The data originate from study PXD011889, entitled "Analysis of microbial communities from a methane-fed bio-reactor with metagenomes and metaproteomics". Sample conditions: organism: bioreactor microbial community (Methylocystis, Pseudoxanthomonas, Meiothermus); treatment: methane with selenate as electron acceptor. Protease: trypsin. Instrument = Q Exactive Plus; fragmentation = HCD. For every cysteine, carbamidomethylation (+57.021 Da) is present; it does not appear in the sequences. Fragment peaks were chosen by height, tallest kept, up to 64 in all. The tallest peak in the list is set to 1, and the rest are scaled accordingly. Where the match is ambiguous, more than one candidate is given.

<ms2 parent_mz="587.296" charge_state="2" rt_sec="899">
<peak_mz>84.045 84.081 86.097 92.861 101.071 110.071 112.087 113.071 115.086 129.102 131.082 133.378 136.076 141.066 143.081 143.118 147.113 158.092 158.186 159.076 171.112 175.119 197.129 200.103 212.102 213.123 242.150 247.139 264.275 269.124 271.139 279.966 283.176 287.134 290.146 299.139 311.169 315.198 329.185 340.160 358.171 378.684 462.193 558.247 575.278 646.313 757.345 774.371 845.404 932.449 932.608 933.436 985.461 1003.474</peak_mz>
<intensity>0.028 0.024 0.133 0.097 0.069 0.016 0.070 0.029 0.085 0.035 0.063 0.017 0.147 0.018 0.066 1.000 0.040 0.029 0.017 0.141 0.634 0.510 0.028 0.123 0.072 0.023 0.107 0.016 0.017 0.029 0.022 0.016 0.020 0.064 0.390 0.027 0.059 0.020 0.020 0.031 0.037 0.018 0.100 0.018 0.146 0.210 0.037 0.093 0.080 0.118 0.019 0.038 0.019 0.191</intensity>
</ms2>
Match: AVASAQAIGDDR - very strong, 99%
Modifications: none
Intensity explained: 84%
Bonds covered: 9 of 11
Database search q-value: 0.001
Labelled peaks: 84.045 (imm Q-NH3); 86.097 (imm L/I); 101.071 (imm Q); 112.087 (imm R-NH3); 131.082 (AS-CO internal); 141.066 (AS-H2O internal); 143.118 (a2); 158.092 (y1-NH3); 159.076 (AS internal); 171.112 (b2); 175.119 (y1); 200.103 (AQ internal); 242.150 (b3); 269.124 (SAQ-H2O internal); 271.139 (AQA internal); 287.134 (SAQ internal); 290.146 (y2); 311.169 (b4-H2O); 329.185 (b4); 358.171 (ASAQ internal); 378.684 (y7-H2O(2+)); 462.193 (y4); 558.247 (y5-NH3); 575.278 (y5); 646.313 (y6); 757.345 (y7-NH3); 774.371 (y7); 845.404 (y8); 932.449 (y9); 985.461 (y10-H2O); 1003.474 (y10)